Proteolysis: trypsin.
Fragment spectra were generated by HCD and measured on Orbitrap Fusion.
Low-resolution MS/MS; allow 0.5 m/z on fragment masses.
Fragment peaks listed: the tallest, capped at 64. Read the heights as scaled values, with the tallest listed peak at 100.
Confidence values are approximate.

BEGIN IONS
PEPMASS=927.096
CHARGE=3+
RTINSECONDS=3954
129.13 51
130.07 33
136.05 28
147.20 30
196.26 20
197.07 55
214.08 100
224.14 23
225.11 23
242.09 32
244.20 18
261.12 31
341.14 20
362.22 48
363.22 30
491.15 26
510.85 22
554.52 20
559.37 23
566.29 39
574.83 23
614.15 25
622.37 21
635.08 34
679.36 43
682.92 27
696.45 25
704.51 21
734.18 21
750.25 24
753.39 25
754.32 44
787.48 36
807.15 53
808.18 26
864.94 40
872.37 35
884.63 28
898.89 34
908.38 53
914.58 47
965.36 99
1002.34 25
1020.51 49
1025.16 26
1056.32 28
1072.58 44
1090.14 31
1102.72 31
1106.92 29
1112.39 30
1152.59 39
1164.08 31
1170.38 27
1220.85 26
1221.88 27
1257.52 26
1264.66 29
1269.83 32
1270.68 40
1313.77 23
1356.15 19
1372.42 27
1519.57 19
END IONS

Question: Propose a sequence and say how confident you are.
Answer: QLPDKWQHDLFDSGFGTGAGMETGGK
P(correct): 0.99

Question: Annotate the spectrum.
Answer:
  214.08 a2
  965.36 y11
  908.38 y10
  129.13 y1-H2O
  362.22 y4
  679.36 y7
  898.89 b15-H2O++
  1269.83 y24++
  242.09 b2
  261.12 y3
  1112.39 y12
  147.20 y1
  884.63 y25+++
  1220.85 y23++
  491.15 y5
  750.25 y8
  224.14 b2-H2O
  574.83 b9++
  622.37 y6 or b10-H2O++